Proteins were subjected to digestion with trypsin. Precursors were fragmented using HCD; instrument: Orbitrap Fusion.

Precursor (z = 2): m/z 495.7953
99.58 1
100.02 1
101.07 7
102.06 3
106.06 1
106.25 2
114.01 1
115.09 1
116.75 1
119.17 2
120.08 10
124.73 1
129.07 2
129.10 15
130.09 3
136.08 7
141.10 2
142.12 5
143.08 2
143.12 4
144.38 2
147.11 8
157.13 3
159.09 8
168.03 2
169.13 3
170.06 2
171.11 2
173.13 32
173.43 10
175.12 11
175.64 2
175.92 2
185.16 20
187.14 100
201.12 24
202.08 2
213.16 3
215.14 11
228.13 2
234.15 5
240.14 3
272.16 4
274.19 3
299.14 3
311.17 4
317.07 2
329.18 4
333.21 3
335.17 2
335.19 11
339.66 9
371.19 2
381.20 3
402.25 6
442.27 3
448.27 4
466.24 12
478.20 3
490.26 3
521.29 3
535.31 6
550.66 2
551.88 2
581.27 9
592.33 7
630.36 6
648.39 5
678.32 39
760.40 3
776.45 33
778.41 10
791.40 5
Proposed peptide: TIGALSLTSK
Estimated probability: 99%
Modifications: none | Elemental formula: C43H79N11O15 | Calculated mass: 989.5757 Da | Precursor mass error: +0.3 ppm | Bonds covered: 8 of 9 | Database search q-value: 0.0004 | Observed mass: 989.576 Da | Residues the ladder does not order: T1-I2
Peak labels:
129.10 → y1-18
130.09 → y1-17
147.11 → y1
187.14 → a2
215.14 → b2
234.15 → y2
272.16 → b3
329.18 → internal GALS
335.19 → y3
448.27 → y4
535.31 → y5
648.39 → y6
776.45 → y8
Further peaks fit a co-eluting peptide: VLWASTSVK [z=2] - b2 213.16, y3 333.21, y5 521.29, y6 592.33, y7 778.41